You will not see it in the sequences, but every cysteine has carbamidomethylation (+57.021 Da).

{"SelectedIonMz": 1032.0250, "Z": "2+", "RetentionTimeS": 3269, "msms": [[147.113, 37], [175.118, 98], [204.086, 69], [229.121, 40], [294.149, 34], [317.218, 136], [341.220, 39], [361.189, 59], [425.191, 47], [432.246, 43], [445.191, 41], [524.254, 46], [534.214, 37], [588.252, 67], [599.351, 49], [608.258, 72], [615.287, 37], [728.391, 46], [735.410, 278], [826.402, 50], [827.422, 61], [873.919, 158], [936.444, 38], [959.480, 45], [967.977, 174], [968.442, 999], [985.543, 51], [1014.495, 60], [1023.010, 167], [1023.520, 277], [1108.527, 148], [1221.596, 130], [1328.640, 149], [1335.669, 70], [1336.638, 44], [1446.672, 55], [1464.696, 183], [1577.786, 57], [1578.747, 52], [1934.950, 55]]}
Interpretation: KAGTQIENIEEDFRN(+0.98)GLK
Confidence: firm
Other contenders: none
Modified residues: deamidation on N15
Source protein: F-actin cross-linking protein (DPMN_090261, A0A9D4KXE1)
Protein positions: 46-63
Order not shown by the fragments: A2-Q5, N8-I9, E10-D12, F13-R14, G16-L17
Fragment assignments:
| m/z | ion |
|---|---|
| 147.113 | y1 +K |
| 317.218 | y3 +GL |
| 432.246 | y4 +N(+0.98) |
| 735.410 | y6 +FR |
| 1108.527 | y9 +EED |
| 1335.669 | y11 +NI |
| 1464.696 | y12 +E |
| 1577.786 | y13 +I |
| 1934.950 | y17 |
| 967.977 | y17 2+ |
| 599.351 | b6 |
| 728.391 | b7 +E |
| 1328.640 | b12 |
| 873.919 | b15 2+ +FRN(+0.98) |
| 1446.672 | y12-H2O |
| 1023.010 | prec-H2O 2+ |
| 1023.520 | prec-NH3 2+ |

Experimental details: Taxonomy: Dreissena polymorpha. Proteins run briefly into SDS-PAGE, excised as a single band, trypsin digested; peptides analysed by LC-MS/MS on a Q Exactive HF. The protease here was trypsin.